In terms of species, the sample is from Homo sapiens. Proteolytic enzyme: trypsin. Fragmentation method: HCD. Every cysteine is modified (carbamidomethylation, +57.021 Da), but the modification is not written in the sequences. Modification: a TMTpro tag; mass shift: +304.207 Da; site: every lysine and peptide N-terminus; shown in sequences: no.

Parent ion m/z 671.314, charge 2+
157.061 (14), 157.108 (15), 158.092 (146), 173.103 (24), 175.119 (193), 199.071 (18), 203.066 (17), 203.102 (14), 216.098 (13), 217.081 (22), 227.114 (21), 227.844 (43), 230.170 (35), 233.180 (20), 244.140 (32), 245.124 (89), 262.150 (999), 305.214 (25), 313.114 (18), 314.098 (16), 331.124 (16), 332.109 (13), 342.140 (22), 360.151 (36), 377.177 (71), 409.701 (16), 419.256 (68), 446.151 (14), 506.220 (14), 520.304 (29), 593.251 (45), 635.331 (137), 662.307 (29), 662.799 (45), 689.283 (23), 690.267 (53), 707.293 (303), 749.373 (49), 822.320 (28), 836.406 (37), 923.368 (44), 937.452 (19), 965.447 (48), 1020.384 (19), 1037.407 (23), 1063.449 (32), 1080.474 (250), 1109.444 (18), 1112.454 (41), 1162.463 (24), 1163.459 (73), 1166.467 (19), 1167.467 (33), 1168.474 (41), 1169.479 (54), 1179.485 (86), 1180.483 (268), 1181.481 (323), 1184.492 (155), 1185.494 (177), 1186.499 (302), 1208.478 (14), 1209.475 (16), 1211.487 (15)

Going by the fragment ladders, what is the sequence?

The precursor sits at m/z 671.314 with charge 2+, so the neutral mass is 1340.613 Da.

From a start of water plus a proton (19.018), the y ions read from the C-terminal end:
y1 175.119: +156.101 = R
y2 262.150: +87.031 = S
y3 377.177: +115.027 = D
y4 506.220: +129.043 = E
y5 593.251: +87.031 = S
y6 707.293: +114.042 = N
y7 822.320: +115.027 = D
y8 923.368: +101.048 = T
Taking the last y ion from MH+ leaves 418.25 = N with the terminal +304.21

The b ions, taken from the N-terminus, build up from a proton (1.007):
b1 419.256: +418.249 = N with the terminal +304.21
b2 520.304: +101.048 = T
b3 635.331: +115.027 = D
b4 749.373: +114.042 = N
b5 836.406: +87.033 = S
b6 965.447: +129.041 = E
b7 1080.474: +115.027 = D
Last b ion to whole peptide (MH+, less water): 243.14 = perhaps R + S (order unknown)

The match is the peptide NTDNSEDSR. Its calculated mass is 1340.613 Da.

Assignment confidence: confident
Peak identities: 175.119 y1, 262.150 y2, 377.177 y3, 506.220 y4, 593.251 y5, 707.293 y6, 822.320 y7, 923.368 y8, 419.256 b1, 520.304 b2, 635.331 b3, 749.373 b4, 836.406 b5, 965.447 b6, 1080.474 b7, 157.108 y1-H2O, 158.092 y1-NH3, 244.140 y2-H2O, 245.124 y2-NH3, 360.151 y3-NH3, 689.283 y6-H2O, 690.267 y6-NH3, 1063.449 b7-NH3, 937.452 a6, 662.307 p-H2O(2+), 662.799 p-NH3(2+), 199.071 internal TD-H2O, 203.066 internal DS, 217.081 internal TD, 313.114 internal TDN-H2O, 314.098 internal SED-H2O, 331.124 internal TDN, 332.109 internal SED, 446.151 internal DNSE, 305.214 tag ion